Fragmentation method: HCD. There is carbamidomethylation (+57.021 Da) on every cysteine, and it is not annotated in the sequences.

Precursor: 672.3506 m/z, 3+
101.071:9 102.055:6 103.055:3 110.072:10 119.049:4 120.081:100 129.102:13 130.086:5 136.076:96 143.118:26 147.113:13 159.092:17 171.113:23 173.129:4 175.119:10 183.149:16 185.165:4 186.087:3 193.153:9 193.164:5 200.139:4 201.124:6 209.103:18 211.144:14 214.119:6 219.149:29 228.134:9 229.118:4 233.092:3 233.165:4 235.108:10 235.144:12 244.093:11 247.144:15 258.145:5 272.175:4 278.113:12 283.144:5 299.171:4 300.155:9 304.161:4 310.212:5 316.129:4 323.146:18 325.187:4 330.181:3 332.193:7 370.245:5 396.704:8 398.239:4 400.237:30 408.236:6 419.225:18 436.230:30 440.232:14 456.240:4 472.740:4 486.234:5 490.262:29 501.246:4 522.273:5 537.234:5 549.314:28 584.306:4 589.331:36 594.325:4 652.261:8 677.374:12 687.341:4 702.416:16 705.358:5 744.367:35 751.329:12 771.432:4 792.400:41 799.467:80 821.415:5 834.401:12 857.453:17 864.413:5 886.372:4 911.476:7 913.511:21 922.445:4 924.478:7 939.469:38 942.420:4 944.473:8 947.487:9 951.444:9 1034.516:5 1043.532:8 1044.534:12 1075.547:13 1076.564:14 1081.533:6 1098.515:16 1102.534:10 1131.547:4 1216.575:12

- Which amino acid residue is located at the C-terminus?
  K = lysine.

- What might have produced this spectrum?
  1) AHNIIQDFYNPLVASGQK [0.99]

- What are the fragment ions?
  101.07 → immonium Q
110.07 → immonium H
120.08 → immonium F
129.10 → y1-H2O
130.09 → y1-NH3
136.08 → immonium Y
143.12 → int(VA-CO)
147.11 → y1
171.11 → int(VA)
183.15 → int(PL-CO)
186.09 → int(GQ)
200.14 → int(NI-CO)
209.10 → b2
211.14 → int(PL)
228.13 → int(NI)
244.09 → int(QD)
258.15 → y2-NH3
278.11 → int(YN)
310.21 → int(PLV)
323.15 → b3
325.19 → int(NPL)
330.18 → b6-H2O(2+)
332.19 → y3
396.70 → b7(2+)
400.24 → y8(2+)
408.24 → a4
419.23 → y4
436.23 → b4
490.26 → y5
549.31 → b5
589.33 → y6
677.37 → b6
702.42 → y7
792.40 → b7
799.47 → y8
911.48 → a8
913.51 → y9
922.45 → b8-NH3
939.47 → b8
1076.56 → y10
1102.53 → b9
1216.58 → b10

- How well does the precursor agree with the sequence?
  Calculated m/z: 672.3497; error: +1.4 ppm.

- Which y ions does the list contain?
  y1, y3, y4, y5, y6, y7, y8, y9 and y10.

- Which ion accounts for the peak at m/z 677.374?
  Ion b6 is the peak at m/z 677.374: the first 6 residues (AHNIIQ), charge 1+.